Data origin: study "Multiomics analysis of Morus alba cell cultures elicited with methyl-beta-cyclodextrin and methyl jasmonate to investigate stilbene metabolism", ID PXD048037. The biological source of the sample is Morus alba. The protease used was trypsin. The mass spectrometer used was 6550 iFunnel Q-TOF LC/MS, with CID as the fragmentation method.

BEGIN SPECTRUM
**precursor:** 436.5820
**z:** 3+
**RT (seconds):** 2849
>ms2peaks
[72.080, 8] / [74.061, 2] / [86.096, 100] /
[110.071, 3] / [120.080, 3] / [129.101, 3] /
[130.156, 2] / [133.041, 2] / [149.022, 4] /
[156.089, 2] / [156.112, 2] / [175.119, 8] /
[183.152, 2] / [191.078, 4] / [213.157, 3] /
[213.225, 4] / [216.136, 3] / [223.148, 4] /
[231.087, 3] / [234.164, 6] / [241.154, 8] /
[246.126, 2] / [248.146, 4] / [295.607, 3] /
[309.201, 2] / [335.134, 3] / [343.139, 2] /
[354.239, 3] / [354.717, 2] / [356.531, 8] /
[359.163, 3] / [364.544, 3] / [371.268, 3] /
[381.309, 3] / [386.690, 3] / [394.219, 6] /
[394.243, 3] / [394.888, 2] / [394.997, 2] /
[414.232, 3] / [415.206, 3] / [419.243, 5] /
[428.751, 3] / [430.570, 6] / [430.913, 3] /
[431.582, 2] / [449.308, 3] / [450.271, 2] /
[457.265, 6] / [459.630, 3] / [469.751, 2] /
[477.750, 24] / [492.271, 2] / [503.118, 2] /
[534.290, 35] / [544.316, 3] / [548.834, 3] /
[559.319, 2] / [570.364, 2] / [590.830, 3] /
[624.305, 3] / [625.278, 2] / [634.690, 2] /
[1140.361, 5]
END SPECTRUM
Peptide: (fo)-VILC(cam)SHLGRPK, more likely than not
Precursor neutral mass: 1306.724 Da
Ion assignments: immonium V at 72.08; y1(2+) at 74.06; immonium L/I at 86.10; immonium H at 110.07; y1-H2O at 129.10; immonium C(cam) at 133.04; a2 at 213.16; b2-H2O at 223.15; b2 at 241.15; b3 at 354.24; y9(3+) at 356.53; precursor-H2O(3+) at 430.57; y8(2+) at 477.75; y9(2+) at 534.29; y5 at 570.36; y10(2+) at 590.83